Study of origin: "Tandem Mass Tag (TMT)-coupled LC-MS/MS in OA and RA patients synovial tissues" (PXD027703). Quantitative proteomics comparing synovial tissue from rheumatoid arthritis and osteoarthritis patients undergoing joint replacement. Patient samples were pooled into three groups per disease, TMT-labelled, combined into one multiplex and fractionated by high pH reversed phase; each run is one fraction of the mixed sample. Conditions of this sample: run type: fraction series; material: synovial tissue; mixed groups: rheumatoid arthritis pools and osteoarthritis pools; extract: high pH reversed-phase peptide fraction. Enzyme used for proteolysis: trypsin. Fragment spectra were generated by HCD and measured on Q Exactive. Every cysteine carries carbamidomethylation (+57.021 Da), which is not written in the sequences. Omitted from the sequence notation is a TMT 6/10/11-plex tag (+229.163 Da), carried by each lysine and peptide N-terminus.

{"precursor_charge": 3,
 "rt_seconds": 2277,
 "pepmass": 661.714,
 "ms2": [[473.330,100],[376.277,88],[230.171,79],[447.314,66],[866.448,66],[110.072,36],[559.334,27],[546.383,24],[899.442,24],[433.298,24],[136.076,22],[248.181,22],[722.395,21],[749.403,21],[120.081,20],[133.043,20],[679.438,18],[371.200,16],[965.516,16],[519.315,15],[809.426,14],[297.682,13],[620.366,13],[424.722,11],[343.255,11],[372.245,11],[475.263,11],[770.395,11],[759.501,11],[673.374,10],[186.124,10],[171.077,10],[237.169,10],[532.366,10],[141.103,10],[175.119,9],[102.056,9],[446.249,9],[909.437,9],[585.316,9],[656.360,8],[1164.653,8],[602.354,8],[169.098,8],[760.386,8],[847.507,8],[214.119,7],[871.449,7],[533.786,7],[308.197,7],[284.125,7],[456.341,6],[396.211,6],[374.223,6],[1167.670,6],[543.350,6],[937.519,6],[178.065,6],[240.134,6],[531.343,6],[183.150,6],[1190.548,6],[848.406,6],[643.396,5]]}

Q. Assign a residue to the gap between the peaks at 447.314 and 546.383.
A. It works out to 99.069, which fits valine (V) (residue mass 99.068).

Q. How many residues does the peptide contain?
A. It has 15 residues.

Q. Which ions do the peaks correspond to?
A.
  376.277 y1 +K
  447.314 y2 +A
  546.383 y3 +V
  759.501 y5 +VN
  446.249 b2 +DT
  559.334 b3 +I
  722.395 b4 +Y
  809.426 b5 +S
  866.448 b6 +G
  965.516 b7 +V
  643.396 y4-17
  937.519 a7
  136.076 immonium Y
  230.171 cleaved tag

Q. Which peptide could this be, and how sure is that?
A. DTIYSGVTSAVNVAK
P(correct): 99%